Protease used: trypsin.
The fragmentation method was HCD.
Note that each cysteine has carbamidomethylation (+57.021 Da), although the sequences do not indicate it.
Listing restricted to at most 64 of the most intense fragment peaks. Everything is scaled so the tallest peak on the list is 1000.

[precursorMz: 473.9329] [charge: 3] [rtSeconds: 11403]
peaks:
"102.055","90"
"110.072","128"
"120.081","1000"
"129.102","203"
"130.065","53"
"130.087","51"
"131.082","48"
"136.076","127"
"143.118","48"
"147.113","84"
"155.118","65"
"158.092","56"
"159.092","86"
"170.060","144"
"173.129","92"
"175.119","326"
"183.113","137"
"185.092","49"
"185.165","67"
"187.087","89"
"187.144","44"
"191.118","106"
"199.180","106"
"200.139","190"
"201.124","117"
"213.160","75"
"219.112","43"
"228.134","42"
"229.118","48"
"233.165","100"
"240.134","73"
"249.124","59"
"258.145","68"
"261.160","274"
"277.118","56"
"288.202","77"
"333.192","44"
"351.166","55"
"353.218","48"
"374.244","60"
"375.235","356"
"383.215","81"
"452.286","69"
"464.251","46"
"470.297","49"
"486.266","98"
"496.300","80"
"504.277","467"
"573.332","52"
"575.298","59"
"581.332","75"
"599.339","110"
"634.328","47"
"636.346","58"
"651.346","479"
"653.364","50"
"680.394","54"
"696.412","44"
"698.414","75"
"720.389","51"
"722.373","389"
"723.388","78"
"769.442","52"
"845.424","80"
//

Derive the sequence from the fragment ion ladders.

The neutral mass calculated from the precursor m/z 473.9329 and charge 3+ is 1418.777 Da.

Series: y; read from: C-terminus; start: water plus a proton (19.018):
y1 175.119: +156.101 = R
y2 288.202: +113.083 = L/I
y3 375.235: +87.033 = S
y4 504.277: +129.042 = E
y5 651.346: +147.069 = F
From the final y ion to the full peptide (MH+): 768.44 = an unread stretch

b ladder from the N-terminus, baseline proton = 1.007:
b2 258.145: +257.138 = a mass that would fit E + K, or R + T
b4 470.297: +212.152 = a mass that would fit L/I + V
b5 599.339: +129.042 = E
b6 698.414: +99.075 = V
b7 769.442: +71.028 = A

Sequence with mass gaps: [257.138][212.152]EVAFESLR. L = Leu or Ile.

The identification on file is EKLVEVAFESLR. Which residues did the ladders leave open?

257.138: EK, 257.138 by calculation
212.152: LV, 212.152 by calculation
Total: 1418.777 Da calculated, 1418.777 Da from the precursor.

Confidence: almost certain, 99%
What each peak is: y1 at 175.119 | y2 at 288.202 | y3 at 375.235 | y4 at 504.277 | y5 at 651.346 | b2 at 258.145 | b4 at 470.297 | b5 at 599.339 | b6 at 698.414 | b7 at 769.442 | y1-NH3 at 158.092 | y4-H2O at 486.266 | b2-H2O at 240.134 | b3-H2O at 353.218 | b4-H2O at 452.286 | b5-H2O at 581.332 | b6-H2O at 680.394 | a1 at 102.055 | int SL-CO at 173.129 | int SL-H2O at 183.113 | int LV-CO at 185.165 | int AF-CO at 191.118 | int SL at 201.124 | int LV at 213.160 | int AF at 219.112 | int VE at 229.118 | int FE-CO at 249.124 | int FE at 277.118 | Imm-F at 120.081